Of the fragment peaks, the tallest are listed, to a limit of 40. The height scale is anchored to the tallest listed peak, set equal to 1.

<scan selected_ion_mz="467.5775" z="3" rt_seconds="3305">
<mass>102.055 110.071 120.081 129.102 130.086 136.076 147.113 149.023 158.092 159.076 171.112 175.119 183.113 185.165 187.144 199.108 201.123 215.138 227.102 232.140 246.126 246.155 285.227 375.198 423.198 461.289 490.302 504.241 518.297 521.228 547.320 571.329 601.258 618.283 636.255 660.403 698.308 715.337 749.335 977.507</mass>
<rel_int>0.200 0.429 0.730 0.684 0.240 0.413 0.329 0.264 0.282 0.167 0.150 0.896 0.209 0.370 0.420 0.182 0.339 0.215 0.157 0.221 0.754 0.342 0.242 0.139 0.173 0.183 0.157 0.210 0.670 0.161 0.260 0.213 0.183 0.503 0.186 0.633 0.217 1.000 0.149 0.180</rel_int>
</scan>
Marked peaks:
  102.055 imm(E)
  120.081 imm(F)
  158.092 y1-NH3
  175.119 y1
  246.155 y2
  375.198 y3
  490.302 a4
  504.241 y4
  518.297 b4
  601.258 y5-NH3
  618.283 y5
  698.308 y6-NH3
  715.337 y6
Top candidate: KIEFPAPNEEAR
P(correct): 0.99
Mods: none
Elemental formula: C62H97N17O20
Monoisotopic mass: 1399.7096 Da
Precursor error: +0.8 ppm
Stretches of unproven order: K1-F4, P5-A6

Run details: Species sampled: Schistosoma mansoni. Protease used: trypsin.